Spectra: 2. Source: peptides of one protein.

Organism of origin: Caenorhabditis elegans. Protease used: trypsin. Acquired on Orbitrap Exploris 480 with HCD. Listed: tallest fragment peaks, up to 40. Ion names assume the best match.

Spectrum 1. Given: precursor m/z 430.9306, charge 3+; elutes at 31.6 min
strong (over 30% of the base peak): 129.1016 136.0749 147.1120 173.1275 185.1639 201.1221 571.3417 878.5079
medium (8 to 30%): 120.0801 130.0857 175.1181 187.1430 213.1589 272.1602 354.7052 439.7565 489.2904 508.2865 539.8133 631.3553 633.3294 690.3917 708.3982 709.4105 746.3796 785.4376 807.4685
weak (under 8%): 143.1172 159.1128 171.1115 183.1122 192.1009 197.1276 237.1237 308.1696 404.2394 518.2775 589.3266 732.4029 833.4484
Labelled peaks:
185.16,a2
173.13,y3^2
129.10,y1-H2O
571.34,y5
201.12,int. VT
878.51,y8
147.11,y1
708.40,y6
439.76,y8^2
213.16,b2
272.16,int. TVA
539.81,y10^2
489.29,y9^2
130.09,y1-NH3
354.71,y6^2
807.47,y7
690.39,y6-H2O
143.12,int. VA-CO
308.17,int. AVH
183.11,int. VT-H2O
404.24,y7^2
171.11,int. VA
Peptide call: LVTVAVHPEVVK
Estimated confidence: high, 99%

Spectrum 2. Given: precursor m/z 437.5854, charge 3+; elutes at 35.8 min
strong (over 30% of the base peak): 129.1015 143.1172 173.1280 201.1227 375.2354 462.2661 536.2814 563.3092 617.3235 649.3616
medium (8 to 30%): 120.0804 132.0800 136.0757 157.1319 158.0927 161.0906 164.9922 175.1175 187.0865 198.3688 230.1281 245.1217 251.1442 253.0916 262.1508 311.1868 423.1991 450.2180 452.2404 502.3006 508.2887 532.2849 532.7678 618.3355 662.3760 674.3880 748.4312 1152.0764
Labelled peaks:
563.31,y5
649.36,b6
462.27,y4
201.12,int. VT
536.28,b5
173.13,int. VT-CO
375.24,y3
143.12,a2
423.20,b4
253.09,int. DH
662.38,y6
262.15,y2
175.12,y1
158.09,y1-NH3
748.43,b7
245.12,y2-NH3
508.29,a5
Peptide call: AVDHILVTSLSR
Estimated confidence: high, 99%

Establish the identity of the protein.
Beta-Casp domain-containing protein (ints-9, Q95ZM2).

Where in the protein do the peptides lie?
AVDHILVTSLSR (248-259), LVTVAVHPEVVK (506-517).

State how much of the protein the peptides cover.
Coverage 4% (24/646 residues).